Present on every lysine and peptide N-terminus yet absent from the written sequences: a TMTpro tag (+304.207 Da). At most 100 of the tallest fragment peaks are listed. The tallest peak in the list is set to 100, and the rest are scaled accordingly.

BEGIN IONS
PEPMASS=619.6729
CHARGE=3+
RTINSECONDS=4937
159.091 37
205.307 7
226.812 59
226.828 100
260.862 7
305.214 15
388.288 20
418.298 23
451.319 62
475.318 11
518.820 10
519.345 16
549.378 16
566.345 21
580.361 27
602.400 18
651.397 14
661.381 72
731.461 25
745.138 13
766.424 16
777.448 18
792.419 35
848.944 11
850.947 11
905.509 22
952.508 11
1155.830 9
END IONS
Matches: {"IGAN(+0.98)MIWDAEK": "98%"}
Mods: deamidation on N4 | Elemental formula: C71[13C]14H135N15[15N]4O24S | Calculated monoisotopic mass: 1855.9999 Da | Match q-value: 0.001 | Order taken from the database: A3-N4
Interpreted peaks: Imm-W 159.091 | cleaved tag 305.214 | b1 418.298 | y1 451.319 | b2 475.318 | y2 580.361 | y3 651.397 | b4 661.381 | y4 766.424 | b5 792.419 | b6 905.509 | y5 952.508

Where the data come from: Cleaved with trypsin. Measured on Orbitrap Fusion Lumos.